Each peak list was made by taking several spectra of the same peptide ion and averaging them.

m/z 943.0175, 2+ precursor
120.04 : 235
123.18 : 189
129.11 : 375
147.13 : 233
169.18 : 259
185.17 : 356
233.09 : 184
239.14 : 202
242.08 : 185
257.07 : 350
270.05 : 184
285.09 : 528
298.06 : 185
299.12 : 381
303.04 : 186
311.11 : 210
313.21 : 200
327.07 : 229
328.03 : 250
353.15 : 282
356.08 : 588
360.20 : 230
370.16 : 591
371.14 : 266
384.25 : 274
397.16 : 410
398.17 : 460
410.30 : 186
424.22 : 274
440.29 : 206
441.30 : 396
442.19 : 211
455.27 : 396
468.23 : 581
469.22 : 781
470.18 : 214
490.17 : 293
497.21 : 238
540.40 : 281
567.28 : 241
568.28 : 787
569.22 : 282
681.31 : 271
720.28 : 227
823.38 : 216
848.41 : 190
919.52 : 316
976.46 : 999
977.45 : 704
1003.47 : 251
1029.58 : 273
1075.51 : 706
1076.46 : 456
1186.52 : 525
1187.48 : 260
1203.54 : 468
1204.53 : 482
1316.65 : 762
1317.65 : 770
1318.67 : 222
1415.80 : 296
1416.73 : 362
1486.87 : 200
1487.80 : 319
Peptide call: LAGGVAVIQ(deam)VGAQTETELK (fairly confident); or LAGGVAVIQVGAQ(deam)TETELK (doubtful)
The doubt is over which residue is modified.
PTMs: deamidation on Q9
Formula: C82H141N21O29
Calculated monoisotopic mass: 1884.0204 Da
Residues whose order the peaks leave open: L1-A2, T14-E15, T16-L18
Fragment annotation for the leading candidate:
129.11: y1-H2O
147.13: y1
185.17: b2
242.08: b3
299.12: b4
370.16: a5
398.17: b5
469.22: b6
470.18: b6 isotope
490.17: y4
540.40: a7
568.28: b7
569.22: b7 isotope
681.31: b8
720.28: y6
848.41: y7
919.52: y8
976.46: y9
977.45: y9 isotope
1075.51: y10
1076.46: y10 isotope
1204.53: y11
1317.65: y12
1318.67: y12 isotope
1416.73: y13
1487.80: y14

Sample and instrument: Derived from Zea mays. Fragmentation mode: HCD. The fragment scans are low resolution (about ±0.5 m/z).